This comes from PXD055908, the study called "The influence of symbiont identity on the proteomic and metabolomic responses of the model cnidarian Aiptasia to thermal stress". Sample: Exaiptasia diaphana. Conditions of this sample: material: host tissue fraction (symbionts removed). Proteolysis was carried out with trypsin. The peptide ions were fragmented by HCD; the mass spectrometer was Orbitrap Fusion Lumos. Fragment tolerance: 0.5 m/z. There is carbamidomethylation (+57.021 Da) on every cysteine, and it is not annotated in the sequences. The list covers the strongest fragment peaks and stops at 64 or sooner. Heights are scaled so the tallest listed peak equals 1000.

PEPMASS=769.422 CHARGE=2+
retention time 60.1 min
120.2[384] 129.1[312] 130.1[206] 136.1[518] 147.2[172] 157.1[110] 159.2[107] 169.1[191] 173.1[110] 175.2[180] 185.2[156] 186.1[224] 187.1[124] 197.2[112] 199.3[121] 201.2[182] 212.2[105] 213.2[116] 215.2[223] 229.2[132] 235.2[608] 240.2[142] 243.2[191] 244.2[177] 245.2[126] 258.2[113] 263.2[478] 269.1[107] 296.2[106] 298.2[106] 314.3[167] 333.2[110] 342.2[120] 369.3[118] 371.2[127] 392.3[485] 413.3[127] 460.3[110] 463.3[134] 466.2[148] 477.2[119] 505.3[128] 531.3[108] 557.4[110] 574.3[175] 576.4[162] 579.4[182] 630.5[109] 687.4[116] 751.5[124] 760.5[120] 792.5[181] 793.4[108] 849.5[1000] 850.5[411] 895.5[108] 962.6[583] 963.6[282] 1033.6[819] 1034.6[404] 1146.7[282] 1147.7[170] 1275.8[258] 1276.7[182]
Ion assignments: 175.2 [y1] | 466.2 [y3] | 579.4 [y4] | 792.5 [y6] | 849.5 [y7] | 962.6 [y8] | 1033.6 [y9] | 1146.7 [y10] | 1275.8 [y11] | 263.2 [b2] | 392.3 [b3] | 505.3 [b4] | 576.4 [b5] | 157.1 [y1-H2O] | 235.2 [a2] | 760.5 [prec-H2O++] | 793.4 [y6 iso1] | 850.5 [y7 iso1] | 963.6 [y8 iso1] | 1034.6 [y9 iso1] | 1147.7 [y10 iso1] | 1276.7 [y11 iso1]
ID: YVEIAIGNVIQYR 99%
Modified residues: none
Formula: C71H112N18O20
Theoretical neutral mass: 1536.8300 Da
Matched intensity: 53%
Backbone bonds with an ion: 9 of 12
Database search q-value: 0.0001
Observed mass: 1536.829 Da